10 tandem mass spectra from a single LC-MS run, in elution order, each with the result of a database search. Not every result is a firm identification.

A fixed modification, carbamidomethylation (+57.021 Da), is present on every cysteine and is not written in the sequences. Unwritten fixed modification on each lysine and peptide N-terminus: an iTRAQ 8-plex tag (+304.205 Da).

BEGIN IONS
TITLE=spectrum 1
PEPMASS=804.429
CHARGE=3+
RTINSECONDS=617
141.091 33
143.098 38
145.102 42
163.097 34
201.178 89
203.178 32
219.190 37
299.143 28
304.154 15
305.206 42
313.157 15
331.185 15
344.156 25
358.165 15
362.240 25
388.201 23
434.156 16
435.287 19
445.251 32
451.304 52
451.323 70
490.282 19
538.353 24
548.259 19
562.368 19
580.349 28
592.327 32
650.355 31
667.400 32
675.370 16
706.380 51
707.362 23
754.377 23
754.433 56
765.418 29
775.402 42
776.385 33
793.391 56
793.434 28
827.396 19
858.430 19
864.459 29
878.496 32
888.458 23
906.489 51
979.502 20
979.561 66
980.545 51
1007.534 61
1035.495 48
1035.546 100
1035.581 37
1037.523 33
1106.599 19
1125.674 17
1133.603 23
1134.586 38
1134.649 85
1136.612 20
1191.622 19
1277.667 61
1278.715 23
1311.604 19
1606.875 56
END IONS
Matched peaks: 451.323 = y1 | 667.400 = y3 | 754.433 = y4 | 979.561 = y6 | 490.282 = y6(2+) | 1277.667 = y9 | 362.240 = b1 | 592.327 = b3 | 706.380 = b4 | 793.391 = b5 | 906.489 = b6 | 1035.546 = b7 | 1134.586 = b8 | 650.355 = y3-NH3 | 864.459 = y5-H2O | 775.402 = b5-H2O | 776.385 = b5-NH3 | 888.458 = b6-H2O | 435.287 = a2 | 878.496 = a6
Assignment: GTENSLEVPSNPQSSEK
Conf.: 0.99
Share of listed intensity explained: 39%
Stretches of unproven order: T2-E3, P9-N11, P12-Q13, S15-E16

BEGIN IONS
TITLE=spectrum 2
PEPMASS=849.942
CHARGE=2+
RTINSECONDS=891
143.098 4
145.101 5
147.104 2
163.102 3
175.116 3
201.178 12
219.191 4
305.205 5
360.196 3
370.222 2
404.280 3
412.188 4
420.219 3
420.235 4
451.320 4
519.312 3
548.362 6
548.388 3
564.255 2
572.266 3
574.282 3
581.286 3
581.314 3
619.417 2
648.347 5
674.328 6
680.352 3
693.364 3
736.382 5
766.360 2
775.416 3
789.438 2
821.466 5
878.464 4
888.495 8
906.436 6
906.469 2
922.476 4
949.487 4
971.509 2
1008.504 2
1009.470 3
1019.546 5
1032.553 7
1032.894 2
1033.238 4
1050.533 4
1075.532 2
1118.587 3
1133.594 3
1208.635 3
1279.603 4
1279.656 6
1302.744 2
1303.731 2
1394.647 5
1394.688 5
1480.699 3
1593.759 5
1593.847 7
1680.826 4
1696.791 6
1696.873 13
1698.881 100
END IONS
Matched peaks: 175.116 = y1 | 581.286 = y4 | 680.352 = y5 | 922.476 = y7 | 906.436 = b5 | 1019.546 = b6 | 1118.587 = b7 | 564.255 = y4-NH3 | 574.282 = y9-H2O(2+)
Assignment: QTENEIVQMFR
Conf.: 0.60
Likely also present: ATTDANATTGADAAGENGVPEAGDKPVQMETDNKVEAPK (6+), giving 693.364 = b4 | 949.487 = b7 | 1050.533 = b8 | 1593.759 = b15

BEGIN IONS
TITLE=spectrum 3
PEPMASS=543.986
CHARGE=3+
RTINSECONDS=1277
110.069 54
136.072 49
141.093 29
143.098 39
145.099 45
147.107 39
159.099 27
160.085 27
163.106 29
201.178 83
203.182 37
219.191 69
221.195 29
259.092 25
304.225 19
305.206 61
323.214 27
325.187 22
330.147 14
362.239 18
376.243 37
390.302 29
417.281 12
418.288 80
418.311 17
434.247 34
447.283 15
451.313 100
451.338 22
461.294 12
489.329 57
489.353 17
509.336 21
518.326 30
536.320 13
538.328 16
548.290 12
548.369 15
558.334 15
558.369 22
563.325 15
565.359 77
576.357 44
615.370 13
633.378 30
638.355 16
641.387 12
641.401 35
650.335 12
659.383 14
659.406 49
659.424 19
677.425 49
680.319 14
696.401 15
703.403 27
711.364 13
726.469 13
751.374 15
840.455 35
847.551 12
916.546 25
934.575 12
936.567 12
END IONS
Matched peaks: 451.313 = y1 | 565.359 = y2 | 696.401 = y3 | 840.455 = y5 | 489.329 = b2 | 576.357 = b3 | 677.425 = b4 | 659.406 = b4-H2O | 916.546 = b7-H2O | 390.302 = a1 | 548.369 = a3
Assignment: IASTLGSMNK
Conf.: 0.90
Share of listed intensity explained: 26%
Stretches of unproven order: I1-A2, G6-S7

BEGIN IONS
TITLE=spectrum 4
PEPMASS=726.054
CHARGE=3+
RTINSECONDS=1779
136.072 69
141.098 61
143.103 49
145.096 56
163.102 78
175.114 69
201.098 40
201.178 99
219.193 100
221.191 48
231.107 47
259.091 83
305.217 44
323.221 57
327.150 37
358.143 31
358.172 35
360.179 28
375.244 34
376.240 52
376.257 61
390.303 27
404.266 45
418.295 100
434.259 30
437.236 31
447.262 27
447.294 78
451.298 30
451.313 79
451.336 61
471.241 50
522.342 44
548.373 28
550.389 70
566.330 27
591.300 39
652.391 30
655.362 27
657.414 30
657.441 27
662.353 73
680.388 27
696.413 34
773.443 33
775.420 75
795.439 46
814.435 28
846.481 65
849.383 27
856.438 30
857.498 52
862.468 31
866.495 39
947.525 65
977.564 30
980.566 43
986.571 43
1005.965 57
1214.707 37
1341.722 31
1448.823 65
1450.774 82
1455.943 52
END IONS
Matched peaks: 375.244 = y3 | 591.300 = y5 | 662.353 = y6 | 775.420 = y7 | 846.481 = y8 | 947.525 = y9 | 376.257 = b1 | 447.294 = b2 | 657.414 = b4 | 857.498 = b6 | 986.571 = b7 | 856.438 = y16-H2O(2+) | 305.217 = whole tag
Assignment: AAPLAEENETAIATDLSR
Conf.: 0.98
Share of listed intensity explained: 22%
Organism: Arachis hypogaea
Stretches of unproven order: P3-L4, A5-E6, N8-E9, T14-D15, L16-R18

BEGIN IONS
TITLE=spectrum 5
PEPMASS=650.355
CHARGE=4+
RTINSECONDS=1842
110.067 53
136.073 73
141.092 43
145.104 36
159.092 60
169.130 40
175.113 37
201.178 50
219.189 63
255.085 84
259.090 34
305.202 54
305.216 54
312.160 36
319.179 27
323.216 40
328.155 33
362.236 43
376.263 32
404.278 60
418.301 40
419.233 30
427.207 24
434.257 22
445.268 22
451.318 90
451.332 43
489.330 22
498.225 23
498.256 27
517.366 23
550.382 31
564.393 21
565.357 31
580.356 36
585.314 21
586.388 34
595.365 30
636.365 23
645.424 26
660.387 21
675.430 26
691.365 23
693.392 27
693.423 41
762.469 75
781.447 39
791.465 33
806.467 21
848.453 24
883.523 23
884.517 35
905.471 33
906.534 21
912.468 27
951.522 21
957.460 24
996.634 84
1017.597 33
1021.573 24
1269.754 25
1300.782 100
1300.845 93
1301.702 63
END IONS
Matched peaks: no assignments
Assignment: unidentified

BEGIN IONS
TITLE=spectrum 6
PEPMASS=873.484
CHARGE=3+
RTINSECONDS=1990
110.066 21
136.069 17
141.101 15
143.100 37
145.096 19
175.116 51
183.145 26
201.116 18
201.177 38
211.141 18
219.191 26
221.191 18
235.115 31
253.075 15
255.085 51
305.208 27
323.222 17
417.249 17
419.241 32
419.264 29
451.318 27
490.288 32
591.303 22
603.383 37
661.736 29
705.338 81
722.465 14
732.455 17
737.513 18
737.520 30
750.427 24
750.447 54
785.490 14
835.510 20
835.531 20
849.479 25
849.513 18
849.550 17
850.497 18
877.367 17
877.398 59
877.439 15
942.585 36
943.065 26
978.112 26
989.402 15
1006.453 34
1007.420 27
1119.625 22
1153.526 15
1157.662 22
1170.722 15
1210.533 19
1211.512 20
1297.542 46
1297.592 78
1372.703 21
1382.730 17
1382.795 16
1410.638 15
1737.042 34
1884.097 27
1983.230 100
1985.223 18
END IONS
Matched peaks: 175.116 = y1 | 835.510 = y7 | 1157.662 = y10 | 490.288 = b2 | 603.383 = b3 | 750.447 = b4 | 849.513 = b5
Assignment: NALFVPHYNTNAHSIIYALR
Conf.: 0.90
Share of listed intensity explained: 13%
Stretches of unproven order: N1-A2, P6-T10, N11-H13, S14-L19

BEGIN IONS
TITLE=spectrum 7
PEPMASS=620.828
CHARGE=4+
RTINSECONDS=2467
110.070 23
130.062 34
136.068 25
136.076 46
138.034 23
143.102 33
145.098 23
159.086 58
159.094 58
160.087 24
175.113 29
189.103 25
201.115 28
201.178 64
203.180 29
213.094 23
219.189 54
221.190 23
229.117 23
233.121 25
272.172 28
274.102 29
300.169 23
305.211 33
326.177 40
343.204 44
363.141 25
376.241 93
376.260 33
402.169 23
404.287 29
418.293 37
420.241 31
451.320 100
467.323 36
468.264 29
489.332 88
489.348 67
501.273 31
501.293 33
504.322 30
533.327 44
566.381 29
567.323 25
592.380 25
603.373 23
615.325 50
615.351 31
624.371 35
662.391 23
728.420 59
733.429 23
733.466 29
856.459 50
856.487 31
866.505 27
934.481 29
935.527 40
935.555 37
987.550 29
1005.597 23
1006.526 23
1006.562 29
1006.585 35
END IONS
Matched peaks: 343.204 = y3 | 501.273 = y5 | 615.325 = y6 | 856.459 = y8 | 489.332 = b2 | 733.466 = b4 | 935.527 = b6 | 1006.562 = b7 | 326.177 = y3-NH3 | 592.380 = a3 | 305.211 = whole tag
Assignment: AIMISDAMETGTVQINSAPAR
Conf.: 0.90
Share of listed intensity explained: 20%
Stretches of unproven order: A1-I2, M3-I4, S5-D6, M8-V13, Q14-I15, S17-A18, P19-R21

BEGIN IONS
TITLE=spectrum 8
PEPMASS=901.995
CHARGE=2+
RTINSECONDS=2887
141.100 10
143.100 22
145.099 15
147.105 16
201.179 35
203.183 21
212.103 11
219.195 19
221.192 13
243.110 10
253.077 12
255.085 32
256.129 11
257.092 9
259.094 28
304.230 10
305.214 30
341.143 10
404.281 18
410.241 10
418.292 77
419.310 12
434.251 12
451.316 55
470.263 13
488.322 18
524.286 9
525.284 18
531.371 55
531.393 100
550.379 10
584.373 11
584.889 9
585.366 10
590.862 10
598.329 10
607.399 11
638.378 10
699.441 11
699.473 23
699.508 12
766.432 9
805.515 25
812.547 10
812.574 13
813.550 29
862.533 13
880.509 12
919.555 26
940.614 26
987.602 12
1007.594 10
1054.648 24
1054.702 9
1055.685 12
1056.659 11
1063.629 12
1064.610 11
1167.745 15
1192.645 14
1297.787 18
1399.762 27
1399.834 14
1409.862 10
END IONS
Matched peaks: no assignments
Assignment: unknown
Some peaks fit a peptide that may have been co-isolated: LIPAIQNIEIVEGSGGPGTVK (3+), giving 451.316 = y1 | 699.473 = b4 | 862.533 = y6 | 919.555 = y7 | 940.614 = b6 | 1167.745 = b8 | 1192.645 = y10 | 1409.862 = b10

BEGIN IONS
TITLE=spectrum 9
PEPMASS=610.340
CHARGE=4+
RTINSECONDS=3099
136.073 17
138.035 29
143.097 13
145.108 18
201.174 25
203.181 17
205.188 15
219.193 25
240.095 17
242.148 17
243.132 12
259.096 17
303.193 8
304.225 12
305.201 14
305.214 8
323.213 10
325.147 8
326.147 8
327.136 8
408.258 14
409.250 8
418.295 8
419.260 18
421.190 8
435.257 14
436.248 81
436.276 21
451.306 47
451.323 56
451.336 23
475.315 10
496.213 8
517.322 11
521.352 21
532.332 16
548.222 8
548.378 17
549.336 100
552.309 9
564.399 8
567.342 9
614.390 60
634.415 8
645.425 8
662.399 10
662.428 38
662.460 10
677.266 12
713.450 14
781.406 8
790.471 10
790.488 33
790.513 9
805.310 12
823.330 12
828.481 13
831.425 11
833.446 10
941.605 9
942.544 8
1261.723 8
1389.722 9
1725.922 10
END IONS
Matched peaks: no assignments
Assignment: not identified

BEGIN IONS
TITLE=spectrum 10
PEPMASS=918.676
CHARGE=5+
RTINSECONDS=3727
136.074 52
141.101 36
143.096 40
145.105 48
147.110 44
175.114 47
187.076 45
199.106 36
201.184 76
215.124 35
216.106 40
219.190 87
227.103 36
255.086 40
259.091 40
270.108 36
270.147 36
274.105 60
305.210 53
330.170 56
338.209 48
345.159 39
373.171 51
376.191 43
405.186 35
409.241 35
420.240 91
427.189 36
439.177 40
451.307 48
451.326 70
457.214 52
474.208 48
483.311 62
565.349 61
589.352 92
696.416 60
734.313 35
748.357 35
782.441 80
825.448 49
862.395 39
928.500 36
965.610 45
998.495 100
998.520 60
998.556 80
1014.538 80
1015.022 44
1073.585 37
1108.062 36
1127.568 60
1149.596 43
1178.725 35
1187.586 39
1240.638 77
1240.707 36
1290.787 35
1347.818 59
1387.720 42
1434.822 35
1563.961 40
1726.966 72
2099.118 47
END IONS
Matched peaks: 451.326 = y1 | 825.448 = y4 | 1187.586 = y7 | 748.357 = y31(5+) | 420.240 = b1 | 965.610 = b3 | 483.311 = b3(2+) | 589.352 = b5(2+) | 1290.787 = b6 | 1347.818 = b7 | 1434.822 = b8 | 782.441 = b9(2+) | 1726.966 = b10 | 928.500 = b11(2+) | 1014.538 = b13(2+) | 274.105 = GSE internal | 373.171 = DIGS internal | 136.074 = immonium Y
Assignment: DKLPDIGSEYEGDADTVSDAVEFVLQNFTEMNK
Conf.: 0.90
Share of listed intensity explained: 32%
Organism: Arachis hypogaea
Stretches of unproven order: P4-D5, G12-D13, A14-Q26, N27-T29, E30-N32

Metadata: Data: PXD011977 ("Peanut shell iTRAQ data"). The sample comes from Arachis hypogaea. Cleaved with trypsin. The instrument was TripleTOF 5600.